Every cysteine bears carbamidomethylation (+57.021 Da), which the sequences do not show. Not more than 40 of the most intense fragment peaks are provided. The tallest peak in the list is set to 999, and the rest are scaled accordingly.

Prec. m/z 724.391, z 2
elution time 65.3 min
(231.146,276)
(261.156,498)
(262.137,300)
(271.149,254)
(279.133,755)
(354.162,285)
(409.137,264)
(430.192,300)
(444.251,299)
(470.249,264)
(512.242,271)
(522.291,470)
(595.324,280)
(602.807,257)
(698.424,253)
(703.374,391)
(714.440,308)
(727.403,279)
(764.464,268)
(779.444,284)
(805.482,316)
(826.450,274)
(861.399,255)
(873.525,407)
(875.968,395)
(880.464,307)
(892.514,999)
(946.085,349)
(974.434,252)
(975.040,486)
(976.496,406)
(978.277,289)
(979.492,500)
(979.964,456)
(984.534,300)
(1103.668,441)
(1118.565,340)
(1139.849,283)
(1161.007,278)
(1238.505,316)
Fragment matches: 262.137 [y2 +DK], 522.291 [y4 +LF], 805.482 [y7 +ALV], 892.514 [y8 +S]
Top hit: NNDLVSALVLFDK [0.90]
PTMs: none
Molecular formula: C65H106N16O21
Calculated monoisotopic mass: 1446.7718 Da
Share of listed intensity explained: 15%
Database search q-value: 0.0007
Neutral mass: 1446.767 Da
Stretches of unproven order: N1-V5, A7-V9, L10-F11, D12-K13

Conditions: Source species: Arabidopsis thaliana. Recorded for this sample: extract: IgG bead affinity purification, in-gel tryptic digest. Proteins were subjected to digestion with trypsin. The instrument in this experiment was maXis.